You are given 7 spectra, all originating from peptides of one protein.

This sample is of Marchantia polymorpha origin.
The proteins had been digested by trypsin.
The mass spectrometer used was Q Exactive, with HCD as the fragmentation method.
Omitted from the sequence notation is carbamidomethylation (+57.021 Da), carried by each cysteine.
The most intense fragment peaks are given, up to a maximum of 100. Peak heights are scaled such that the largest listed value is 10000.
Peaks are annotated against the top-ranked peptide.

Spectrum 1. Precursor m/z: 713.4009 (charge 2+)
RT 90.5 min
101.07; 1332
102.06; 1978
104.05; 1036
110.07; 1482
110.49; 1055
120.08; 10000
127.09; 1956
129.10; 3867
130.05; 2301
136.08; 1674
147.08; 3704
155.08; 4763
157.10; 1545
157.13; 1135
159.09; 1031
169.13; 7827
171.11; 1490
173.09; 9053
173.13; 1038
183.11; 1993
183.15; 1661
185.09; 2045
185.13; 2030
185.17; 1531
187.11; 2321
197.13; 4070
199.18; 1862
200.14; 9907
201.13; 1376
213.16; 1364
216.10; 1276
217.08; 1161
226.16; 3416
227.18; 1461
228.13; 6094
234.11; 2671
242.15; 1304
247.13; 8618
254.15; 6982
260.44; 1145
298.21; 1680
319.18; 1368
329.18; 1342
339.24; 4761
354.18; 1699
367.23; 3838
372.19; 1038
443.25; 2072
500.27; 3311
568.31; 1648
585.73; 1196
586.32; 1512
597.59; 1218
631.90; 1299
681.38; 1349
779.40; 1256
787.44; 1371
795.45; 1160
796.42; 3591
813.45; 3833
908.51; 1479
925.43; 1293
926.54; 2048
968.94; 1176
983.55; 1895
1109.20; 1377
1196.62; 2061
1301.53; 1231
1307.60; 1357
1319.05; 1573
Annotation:
- y2 +LD, 247.13
- y4 +PV, 443.25
- y5 +G, 500.27
- b2 +NI, 228.13
- b4 +GS, 372.19
- b6 +IT, 586.32
- b8 +QV, 813.45
- b9 +I, 926.54
- b10 +G, 983.55
- b4-H2O, 354.18
- b6-H2O, 568.31
- b8-NH3, 796.42
- b9-H2O, 908.51
- a2, 200.14
- int(GPV), 254.15
- int(TQV), 329.18
- int(VIGP), 367.23
- Imm-Q, 101.07
Best candidate: NIGSITQVIGPVLD [very strong]

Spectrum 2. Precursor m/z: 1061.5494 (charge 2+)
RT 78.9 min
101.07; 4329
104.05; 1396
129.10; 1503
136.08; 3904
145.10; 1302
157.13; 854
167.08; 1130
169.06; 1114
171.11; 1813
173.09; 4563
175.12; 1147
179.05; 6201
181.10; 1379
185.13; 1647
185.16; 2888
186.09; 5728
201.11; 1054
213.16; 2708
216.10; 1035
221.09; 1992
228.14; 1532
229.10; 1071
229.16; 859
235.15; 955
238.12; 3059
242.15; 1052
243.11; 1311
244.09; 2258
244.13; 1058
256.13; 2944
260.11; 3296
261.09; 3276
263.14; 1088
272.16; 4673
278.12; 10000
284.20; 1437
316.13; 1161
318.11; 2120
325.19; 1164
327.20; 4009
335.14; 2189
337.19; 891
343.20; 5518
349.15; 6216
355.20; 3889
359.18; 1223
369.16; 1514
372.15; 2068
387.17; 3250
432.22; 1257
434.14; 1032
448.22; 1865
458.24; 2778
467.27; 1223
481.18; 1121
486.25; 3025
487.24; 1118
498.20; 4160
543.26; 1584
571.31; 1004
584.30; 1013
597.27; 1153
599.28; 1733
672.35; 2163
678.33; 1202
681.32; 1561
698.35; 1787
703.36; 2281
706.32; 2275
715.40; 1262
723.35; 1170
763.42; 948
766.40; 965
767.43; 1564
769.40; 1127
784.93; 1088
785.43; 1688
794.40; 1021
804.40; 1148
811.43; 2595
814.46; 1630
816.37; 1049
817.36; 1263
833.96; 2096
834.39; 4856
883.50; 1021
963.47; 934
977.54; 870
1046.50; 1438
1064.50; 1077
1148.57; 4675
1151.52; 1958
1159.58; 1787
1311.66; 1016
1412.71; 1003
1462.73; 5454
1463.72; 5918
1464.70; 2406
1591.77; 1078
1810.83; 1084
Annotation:
- y2 +QM, 278.12
- y3 +G, 335.14
- y4 +Y, 498.20
- y5 +V, 597.27
- y12, 1311.66
- b2 +VI, 213.16
- b3 +N, 327.20
- b5 +EQ, 584.30
- b6 +N, 698.35
- b7 +I, 811.43
- b14++, 763.42
- y2-H2O, 260.11
- y2-NH3, 261.09
- y3-NH3, 318.11
- y4-NH3, 481.18
- b6-NH3, 681.32
- a2, 185.16
- int(VAL), 284.20
- int(YGQ), 349.15
- int(NEQ), 372.15
- int(VYGQ), 448.22
- Imm-Q, 101.07
- Imm-M, 104.05
- Imm-Y, 136.08
Best candidate: VINEQNISESKVALVYGQM [very strong]

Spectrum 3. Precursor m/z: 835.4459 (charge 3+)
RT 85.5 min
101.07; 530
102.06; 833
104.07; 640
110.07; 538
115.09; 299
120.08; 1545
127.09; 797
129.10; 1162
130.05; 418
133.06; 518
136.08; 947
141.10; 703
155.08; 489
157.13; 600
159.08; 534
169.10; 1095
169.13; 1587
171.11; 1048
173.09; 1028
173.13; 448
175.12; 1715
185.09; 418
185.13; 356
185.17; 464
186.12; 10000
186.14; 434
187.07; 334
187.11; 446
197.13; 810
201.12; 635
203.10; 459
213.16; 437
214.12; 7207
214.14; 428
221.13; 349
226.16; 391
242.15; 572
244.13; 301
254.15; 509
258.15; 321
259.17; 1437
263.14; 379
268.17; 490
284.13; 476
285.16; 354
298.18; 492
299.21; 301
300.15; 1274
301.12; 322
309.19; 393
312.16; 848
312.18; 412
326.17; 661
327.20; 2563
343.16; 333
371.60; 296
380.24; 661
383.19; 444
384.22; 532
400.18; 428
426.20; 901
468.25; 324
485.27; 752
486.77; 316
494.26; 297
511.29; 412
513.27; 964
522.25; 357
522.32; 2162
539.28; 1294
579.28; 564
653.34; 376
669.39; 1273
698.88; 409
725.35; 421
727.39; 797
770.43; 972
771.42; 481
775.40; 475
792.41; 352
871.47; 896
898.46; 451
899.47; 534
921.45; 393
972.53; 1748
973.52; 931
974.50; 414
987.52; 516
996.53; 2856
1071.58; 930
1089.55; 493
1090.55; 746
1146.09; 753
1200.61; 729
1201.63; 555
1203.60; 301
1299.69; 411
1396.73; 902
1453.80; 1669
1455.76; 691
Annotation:
- y1 +R, 175.12
- y4 +PIH, 522.32
- y5 +F, 669.39
- y6 +T, 770.43
- y7 +T, 871.47
- y8 +T, 972.53
- y8++, 486.77
- y9 +V, 1071.58
- y11 +VE, 1299.69
- y12 +P, 1396.73
- y12++, 698.88
- y13 +G, 1453.80
- y13++, 727.39
- y16++ +DNL, 898.46
- y18++ +PV, 996.53
- y20++ +GE, 1089.55
- y21++ +L, 1146.09
- b2 +NV, 214.12
- b3 +L, 327.20
- b4 +G, 384.22
- b5 +E, 513.27
- y18-H2O++, 987.52
- b3-H2O, 309.19
- b11-H2O, 1090.55
- a2, 186.12
- a3, 299.21
- a5, 485.27
- int(GP-CO), 127.09
- int(GP), 155.08
- int(GE-CO), 159.08
- int(PV-CO), 169.13
- int(LG), 171.11
- int(VT-CO), 173.13
- int(TT-H2O), 185.09
- int(VL-CO), 185.17
- int(GE), 187.07
- int(PV), 197.13
- int(VT), 201.12
- int(TT), 203.10
- int(VL), 213.16
- int(GPV), 254.15
- int(LGP), 268.17
- int(GEP), 284.13
- int(NLG), 285.16
- int(LGE), 300.15
- int(PVD), 312.16
- int(GEPV), 383.19
- int(DNLG), 400.18
- int(PVDN), 426.20
- int(PVDNL), 539.28
- Imm-E, 102.06
- Imm-H, 110.07
- Imm-F, 120.08
Best candidate: NVLGEPVDNLGPVEVTTTFPIHR [very strong]

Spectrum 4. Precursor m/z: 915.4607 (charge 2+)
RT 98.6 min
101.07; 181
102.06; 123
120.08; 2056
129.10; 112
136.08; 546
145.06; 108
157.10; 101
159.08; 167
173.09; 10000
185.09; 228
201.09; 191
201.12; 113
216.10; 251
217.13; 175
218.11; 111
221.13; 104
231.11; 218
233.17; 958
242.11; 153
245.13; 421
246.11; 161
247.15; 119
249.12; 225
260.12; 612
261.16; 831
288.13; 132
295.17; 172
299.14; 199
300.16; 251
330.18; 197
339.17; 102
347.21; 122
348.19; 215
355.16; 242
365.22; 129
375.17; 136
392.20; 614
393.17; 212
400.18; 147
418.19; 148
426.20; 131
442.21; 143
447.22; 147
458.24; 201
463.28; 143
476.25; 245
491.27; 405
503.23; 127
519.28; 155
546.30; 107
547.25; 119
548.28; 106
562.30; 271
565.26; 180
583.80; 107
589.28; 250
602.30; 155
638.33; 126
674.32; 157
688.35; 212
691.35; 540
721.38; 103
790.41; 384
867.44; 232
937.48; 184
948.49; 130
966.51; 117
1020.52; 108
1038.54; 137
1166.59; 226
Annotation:
- y2 +PG, 173.09
- y3 +S, 260.12
- y5 +TG, 418.19
- y6 +F, 565.26
- b2 +FL, 261.16
- b3 +S, 348.19
- b4 +Q, 476.25
- b7 +PFF, 867.44
- b8 +V, 966.51
- b10 +AE, 1166.59
- y3-H2O, 242.11
- y4-H2O, 299.14
- y5-H2O, 400.18
- y6-H2O, 547.25
- b3-H2O, 330.18
- b4-H2O, 458.24
- b8-H2O, 948.49
- b9-NH3, 1020.52
- a2, 233.17
- int(GS), 145.06
- int(SP-CO), 157.10
- int(TG), 159.08
- int(SP), 185.09
- int(AE), 201.09
- int(LS), 201.12
- int(SQ), 216.10
- int(PF-CO), 217.13
- int(FT-CO), 221.13
- int(FT-H2O), 231.11
- int(PF), 245.13
- int(TGS), 246.11
- int(FV), 247.15
- int(FT), 249.12
- int(VAE), 300.16
- int(PFF), 392.20
- int(FVAE), 447.22
- int(PFFV), 491.27
- int(PFFVA), 562.30
- int(PFFVAE), 691.35
- Imm-Q, 101.07
- Imm-E, 102.06
- Imm-F, 120.08
Best candidate: FLSQPFFVAEVFTGSPG [very strong]

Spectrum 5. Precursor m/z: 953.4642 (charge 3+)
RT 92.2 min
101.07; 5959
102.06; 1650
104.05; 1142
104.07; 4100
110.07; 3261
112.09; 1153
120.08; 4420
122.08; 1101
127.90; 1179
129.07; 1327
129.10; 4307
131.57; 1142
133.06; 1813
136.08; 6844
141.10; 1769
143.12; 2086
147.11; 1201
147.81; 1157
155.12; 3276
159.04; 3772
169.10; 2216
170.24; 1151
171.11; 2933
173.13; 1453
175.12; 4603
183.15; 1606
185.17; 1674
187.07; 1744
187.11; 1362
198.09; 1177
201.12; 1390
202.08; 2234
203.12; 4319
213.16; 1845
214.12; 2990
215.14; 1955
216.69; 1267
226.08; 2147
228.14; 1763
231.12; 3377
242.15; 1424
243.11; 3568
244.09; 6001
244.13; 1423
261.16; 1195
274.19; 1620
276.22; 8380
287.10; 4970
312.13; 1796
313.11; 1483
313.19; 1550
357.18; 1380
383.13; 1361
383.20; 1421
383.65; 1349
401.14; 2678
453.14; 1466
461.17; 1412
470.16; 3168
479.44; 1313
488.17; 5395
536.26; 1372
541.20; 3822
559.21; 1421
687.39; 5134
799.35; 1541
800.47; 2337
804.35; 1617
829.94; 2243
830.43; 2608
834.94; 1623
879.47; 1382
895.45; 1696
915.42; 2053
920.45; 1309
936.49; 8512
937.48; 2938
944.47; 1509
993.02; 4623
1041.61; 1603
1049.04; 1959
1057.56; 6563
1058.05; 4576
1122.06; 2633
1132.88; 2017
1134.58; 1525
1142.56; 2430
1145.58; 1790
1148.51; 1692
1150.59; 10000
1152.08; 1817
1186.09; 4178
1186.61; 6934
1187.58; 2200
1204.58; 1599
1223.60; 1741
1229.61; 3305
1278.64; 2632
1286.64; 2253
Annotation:
- y1 +R, 175.12
- y2 +V, 274.19
- y6, 687.39
- y7 +L, 800.47
- y9 +QL, 1041.61
- y14++, 829.94
- y15++ +V, 879.47
- y16++ +N, 936.49
- y17++ +I, 993.02
- y18++ +E, 1057.56
- y19++ +E, 1122.06
- y20++ +G, 1150.59
- y21++ +A, 1186.09
- y22++ +S, 1229.61
- y23++ +N, 1286.64
- b1 +(+43.01)-D, 159.04
- b2 +Q, 287.10
- b3 +N, 401.14
- b4 +S, 488.17
- b5 +A, 559.21
- y18-NH3++, 1049.04
- b3-H2O, 383.13
- b4-H2O, 470.16
- b5-H2O, 541.20
- int(EIN), 357.18
- Imm-Q, 101.07
- Imm-E, 102.06
- Imm-R-NH3, 112.09
Best candidate: (+43.01)-DQNSAGEEINVTCEVQQLLGNNKVR [strong]

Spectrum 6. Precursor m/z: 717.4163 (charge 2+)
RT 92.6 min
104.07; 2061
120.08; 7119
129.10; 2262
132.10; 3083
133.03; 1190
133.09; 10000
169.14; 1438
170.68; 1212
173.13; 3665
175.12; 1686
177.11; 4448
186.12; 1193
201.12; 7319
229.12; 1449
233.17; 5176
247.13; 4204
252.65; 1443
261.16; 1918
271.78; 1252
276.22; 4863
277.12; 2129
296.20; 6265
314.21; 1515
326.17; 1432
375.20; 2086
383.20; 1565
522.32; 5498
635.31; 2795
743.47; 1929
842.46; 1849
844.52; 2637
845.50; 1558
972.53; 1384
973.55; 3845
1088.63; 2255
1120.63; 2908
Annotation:
- y1 +L, 132.10
- y2 +D, 247.13
- y7, 743.47
- y8 +T, 844.52
- y9 +E, 973.55
- y10 +F, 1120.63
- b2 +LS, 201.12
- b3 +I, 314.21
- b10, 1088.63
- y2-H2O, 229.12
- b3-H2O, 296.20
- b9-NH3, 972.53
- a2, 173.13
- int(FE), 277.12
- Imm-F, 120.08
Best candidate: LSIFETGIKVVDL [very strong]

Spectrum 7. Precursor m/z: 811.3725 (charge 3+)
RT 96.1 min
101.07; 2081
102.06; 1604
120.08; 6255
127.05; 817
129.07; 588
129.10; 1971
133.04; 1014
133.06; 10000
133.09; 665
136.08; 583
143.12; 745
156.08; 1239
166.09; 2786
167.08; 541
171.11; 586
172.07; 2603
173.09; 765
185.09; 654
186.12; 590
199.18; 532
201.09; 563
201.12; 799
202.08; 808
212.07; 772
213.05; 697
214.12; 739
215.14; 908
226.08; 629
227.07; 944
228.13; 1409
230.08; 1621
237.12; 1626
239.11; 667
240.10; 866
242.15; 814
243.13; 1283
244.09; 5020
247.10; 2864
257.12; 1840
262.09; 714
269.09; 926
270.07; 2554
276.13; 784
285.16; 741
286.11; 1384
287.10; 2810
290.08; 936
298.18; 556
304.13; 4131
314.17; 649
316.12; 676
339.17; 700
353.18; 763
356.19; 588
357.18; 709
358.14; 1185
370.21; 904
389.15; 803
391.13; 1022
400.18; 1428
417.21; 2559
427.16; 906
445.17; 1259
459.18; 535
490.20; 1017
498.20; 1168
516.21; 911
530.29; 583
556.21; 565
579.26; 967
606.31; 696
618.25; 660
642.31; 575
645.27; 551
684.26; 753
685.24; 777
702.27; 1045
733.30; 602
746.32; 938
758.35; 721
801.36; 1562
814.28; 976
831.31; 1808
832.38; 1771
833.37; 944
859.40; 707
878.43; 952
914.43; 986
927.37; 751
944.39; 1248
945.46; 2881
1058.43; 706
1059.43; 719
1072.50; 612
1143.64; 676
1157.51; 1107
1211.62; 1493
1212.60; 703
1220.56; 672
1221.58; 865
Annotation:
- y1 +N, 133.06
- y2 +N, 247.10
- y3 +G, 304.13
- y4 +L, 417.21
- y5 +L, 530.29
- b2 +DQ, 244.09
- b3 +N, 358.14
- b4 +S, 445.17
- b5 +A, 516.21
- b7 +GE, 702.27
- b8 +E, 831.31
- b9 +I, 944.39
- b10 +N, 1058.43
- b11 +V, 1157.51
- y2-NH3, 230.08
- y3-H2O, 286.11
- y3-NH3, 287.10
- y4-NH3, 400.18
- b2-H2O, 226.08
- b2-NH3, 227.07
- b4-H2O, 427.16
- b5-H2O, 498.20
- b6-NH3, 556.21
- b7-H2O, 684.26
- b7-NH3, 685.24
- b8-NH3, 814.28
- b9-NH3, 927.37
- int(LGN), 285.16
- int(GEE), 316.12
- int(EIN-H2O), 339.17
- int(VQQ), 356.19
- int(EIN), 357.18
- int(QQL), 370.21
- int(CEV), 389.15
- int(TCE), 391.13
- int(VTCE), 490.20
- Imm-Q, 101.07
- Imm-E, 102.06
- Imm-C(cam), 133.04
- b10 iso1, 1059.43
Best candidate: DQNSAGEEINVTCEVQQLLGNN [very strong]

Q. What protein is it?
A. ATP synthase subunit beta, chloroplastic (atpB, P06284).

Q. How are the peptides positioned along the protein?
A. NIGSITQVIGPVLD (17-30), DQNSAGEEINVTCEVQQLLGNN (49-70), DQNSAGEEINVTCEVQQLLGNNKVR (49-73), NVLGEPVDNLGPVEVTTTFPIHR (110-132), LSIFETGIKVVDL (144-156), VINEQNISESKVALVYGQM (219-237), FLSQPFFVAEVFTGSPG (428-444).

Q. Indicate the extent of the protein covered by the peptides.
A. 23% (111 of 492 residues).